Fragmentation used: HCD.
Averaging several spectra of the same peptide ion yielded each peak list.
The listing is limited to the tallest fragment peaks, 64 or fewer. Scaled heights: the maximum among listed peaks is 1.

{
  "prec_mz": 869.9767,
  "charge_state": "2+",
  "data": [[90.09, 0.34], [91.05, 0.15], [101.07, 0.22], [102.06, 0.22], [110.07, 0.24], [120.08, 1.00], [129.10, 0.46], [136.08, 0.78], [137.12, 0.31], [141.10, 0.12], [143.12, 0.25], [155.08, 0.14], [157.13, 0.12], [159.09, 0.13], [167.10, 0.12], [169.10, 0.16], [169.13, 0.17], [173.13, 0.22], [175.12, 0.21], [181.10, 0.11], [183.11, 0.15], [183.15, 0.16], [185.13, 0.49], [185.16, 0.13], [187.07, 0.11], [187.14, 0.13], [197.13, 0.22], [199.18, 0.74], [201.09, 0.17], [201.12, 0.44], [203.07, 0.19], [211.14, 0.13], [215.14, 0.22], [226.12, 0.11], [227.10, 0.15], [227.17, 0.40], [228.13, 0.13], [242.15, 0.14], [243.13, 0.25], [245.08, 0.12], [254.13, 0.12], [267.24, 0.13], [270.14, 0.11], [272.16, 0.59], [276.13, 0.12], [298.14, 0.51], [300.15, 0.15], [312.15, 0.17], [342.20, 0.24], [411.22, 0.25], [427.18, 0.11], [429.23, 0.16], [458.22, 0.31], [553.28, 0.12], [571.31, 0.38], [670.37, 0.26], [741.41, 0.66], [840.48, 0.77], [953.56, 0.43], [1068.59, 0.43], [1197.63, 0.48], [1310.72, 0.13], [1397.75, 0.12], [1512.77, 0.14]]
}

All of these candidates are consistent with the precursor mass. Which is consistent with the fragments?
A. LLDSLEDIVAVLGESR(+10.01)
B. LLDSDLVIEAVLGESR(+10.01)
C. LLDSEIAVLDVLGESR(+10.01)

A: LLDSLEDIVAVLGESR(+10.01). Ion types: b and y; matched: 16 for A, 12 for B and 12 for C.

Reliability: 0.99
Peak annotations: 102.06 = Imm-E | 173.13 = internal SL-CO | 183.11 = internal SL-H2O | 185.13 = y1 | 187.07 = internal GE | 199.18 = a2 | 201.12 = internal SL | 203.07 = internal DS | 215.14 = internal LE-CO | 227.17 = b2 | 243.13 = internal LE | 245.08 = internal ED | 272.16 = y2 | 300.15 = internal LGE | 342.20 = b3 | 411.22 = b4-H2O | 429.23 = b4 | 458.22 = y4 | 571.31 = y5 | 670.37 = y6 | 741.41 = y7 | 840.48 = y8 | 953.56 = y9 | 1068.59 = y10 | 1197.63 = y11 | 1310.72 = y12 | 1397.75 = y13 | 1512.77 = y14